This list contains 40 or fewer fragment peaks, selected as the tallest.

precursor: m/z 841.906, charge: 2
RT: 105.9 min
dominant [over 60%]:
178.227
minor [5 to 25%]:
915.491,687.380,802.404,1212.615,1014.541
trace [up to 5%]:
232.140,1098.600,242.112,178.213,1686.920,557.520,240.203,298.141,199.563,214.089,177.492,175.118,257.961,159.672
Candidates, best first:
  ASTFDM(+15.99)VLDGADLVGR: 0.90
Modified residues: oxidation on M6
Explained intensity: 33%
Measured neutral mass: 1681.797 Da
Specificity: one end was not made by the enzyme
Stretches of unproven order: A1-M6, G10-V14
Peak labels:
ion	m/z
y1	175.12
y2	232.14
b3-18	242.11
y7	687.38
y8	802.40
y9	915.49
y10	1014.54
y12-64	1212.62

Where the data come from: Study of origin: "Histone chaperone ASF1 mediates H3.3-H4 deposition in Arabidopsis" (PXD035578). Sample organism: Arabidopsis thaliana. The study asks whether the Arabidopsis histone chaperone ASF1 works with the HIRA (H3.3) or CAF-1 (H3.1) deposition pathway. Immunoprecipitation-mass spectrometry of tagged ASF1A and ASF1B from inflorescences identified interacting proteins, alongside genetic, chromatin and transcriptomic analyses of asf1 mutants. Digest: trypsin. The method of fragmentation was HCD.